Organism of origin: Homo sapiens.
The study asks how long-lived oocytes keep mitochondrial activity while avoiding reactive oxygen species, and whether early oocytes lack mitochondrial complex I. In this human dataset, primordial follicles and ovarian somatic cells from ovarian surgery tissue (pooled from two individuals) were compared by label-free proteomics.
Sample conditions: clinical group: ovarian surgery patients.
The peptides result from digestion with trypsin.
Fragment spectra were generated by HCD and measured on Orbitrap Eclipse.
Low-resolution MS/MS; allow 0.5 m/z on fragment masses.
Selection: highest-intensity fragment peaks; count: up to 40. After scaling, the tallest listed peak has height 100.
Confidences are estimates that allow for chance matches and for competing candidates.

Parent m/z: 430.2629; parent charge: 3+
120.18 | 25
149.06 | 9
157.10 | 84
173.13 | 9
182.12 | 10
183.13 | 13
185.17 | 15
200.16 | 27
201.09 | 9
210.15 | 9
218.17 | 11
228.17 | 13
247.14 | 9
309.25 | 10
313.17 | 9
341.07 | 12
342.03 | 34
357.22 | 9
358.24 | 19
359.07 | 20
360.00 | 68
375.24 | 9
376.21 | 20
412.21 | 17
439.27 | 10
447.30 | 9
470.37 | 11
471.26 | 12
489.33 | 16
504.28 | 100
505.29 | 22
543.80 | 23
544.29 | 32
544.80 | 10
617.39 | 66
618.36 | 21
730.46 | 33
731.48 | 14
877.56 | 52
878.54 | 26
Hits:
1. AIQVFLLGGSRK (confident)
Molecular formula: C59H101N17O15 | Theoretical neutral mass: 1287.7663 Da | Mass error: +0.4 ppm | Share of listed intensity explained: 58% | Bond coverage: 7 of 11 | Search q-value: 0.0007 | Source protein: Laminin subunit alpha-5 (LAMA5, O15230) | Organism: Homo sapiens | Measured neutral mass: 1287.767 Da
Annotated peaks:
- y4, 447.30
- y5, 504.28
- y6, 617.39
- y6++, 309.25
- y7, 730.46
- y8, 877.56
- y8++, 439.27
- b2, 185.17
- b3, 313.17
- b4, 412.21
- y10-H2O++, 543.80
- a2, 157.10
- immonium F, 120.18
- y5 iso1, 505.29
- y6 iso1, 618.36
- y7 iso1, 731.48
- y8 iso1, 878.54